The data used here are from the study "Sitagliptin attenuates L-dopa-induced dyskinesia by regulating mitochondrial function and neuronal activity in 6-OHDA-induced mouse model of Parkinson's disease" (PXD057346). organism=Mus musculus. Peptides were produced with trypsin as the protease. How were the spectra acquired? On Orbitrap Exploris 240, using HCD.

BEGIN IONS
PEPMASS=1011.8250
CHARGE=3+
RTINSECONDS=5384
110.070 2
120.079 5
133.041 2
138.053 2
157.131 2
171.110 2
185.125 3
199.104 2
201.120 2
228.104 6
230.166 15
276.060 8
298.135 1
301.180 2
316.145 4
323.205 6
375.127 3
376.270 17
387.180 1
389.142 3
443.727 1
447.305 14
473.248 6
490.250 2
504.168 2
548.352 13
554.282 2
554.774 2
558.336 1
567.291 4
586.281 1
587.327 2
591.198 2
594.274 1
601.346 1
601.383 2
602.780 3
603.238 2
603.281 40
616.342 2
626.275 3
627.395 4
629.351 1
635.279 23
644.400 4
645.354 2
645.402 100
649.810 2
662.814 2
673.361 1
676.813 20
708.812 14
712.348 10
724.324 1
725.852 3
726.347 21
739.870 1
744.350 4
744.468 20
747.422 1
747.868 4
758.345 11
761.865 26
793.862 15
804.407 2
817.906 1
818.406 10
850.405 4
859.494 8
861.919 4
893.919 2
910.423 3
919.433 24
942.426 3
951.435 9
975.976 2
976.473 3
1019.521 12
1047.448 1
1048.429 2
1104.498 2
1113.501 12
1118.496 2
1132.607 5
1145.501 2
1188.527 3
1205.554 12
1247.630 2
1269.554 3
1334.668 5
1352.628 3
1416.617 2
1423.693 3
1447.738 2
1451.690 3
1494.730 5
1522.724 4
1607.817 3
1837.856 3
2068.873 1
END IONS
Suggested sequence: [TMT6plex]-GADRM[Oxidation]SSFGDFVALSDIC[Carbamidomethyl]DVPTAK[TMT6plex] (99%)
Mods: a TMT 6/10/11-plex tag on the N-terminus, oxidation on M5, carbamidomethylation on C18 and a TMT 6/10/11-plex tag on K24 | Calculated monoisotopic mass: 3032.4989 Da | Explained intensity: 59% | Bond coverage: 16 of 23 | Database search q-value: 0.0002 | Protein match: Bifunctional purine biosynthesis protein ATIC (Atic, Q9CWJ9) | Location: 308-331 | Taxon: Mus musculus | Neutral mass: 3032.453 Da | Order not fixed by the main ion series: G1-D3, M5-D10
Explained peaks: 120.079 imm F | 133.041 imm C(cam) | 157.131 int AL-CO | 171.110 int VA | 185.125 int AL | 199.104 int PT | 201.120 int LS | 230.166 whole tag | 276.060 int C[Carbamidomethyl]D | 298.135 int LSD-H2O | 316.145 int LSD | 323.205 y4++ | 375.127 int C[Carbamidomethyl]DV | 376.270 y1 | 387.180 int ALSD | 389.142 int DIC[Carbamidomethyl] | 447.305 y2 | 473.248 b3 | 504.168 int DIC[Carbamidomethyl]D | 548.352 y3 | 626.275 b10-H2O++ | 627.395 y4-H2O | 629.351 b4 | 635.279 b10++ | 645.402 y4 | 708.812 b11++ | 744.468 y5 | 758.345 b12++ | 793.862 b13++ | 850.405 b14++ | 859.494 y6 | 893.919 b15++ | 942.426 b16-H2O++ | 951.435 b16++ | 1019.521 y7 | 1132.607 y8 | 1145.501 b19++ | 1205.554 b10-CH4SO | 1247.630 y9 | 1269.554 b10 | 1334.668 y10 | 1352.628 b11-CH4SO | 1416.617 b11 | 1447.738 y11 | 1451.690 b12-CH4SO | 1522.724 b13-CH4SO | 1837.856 b16-CH4SO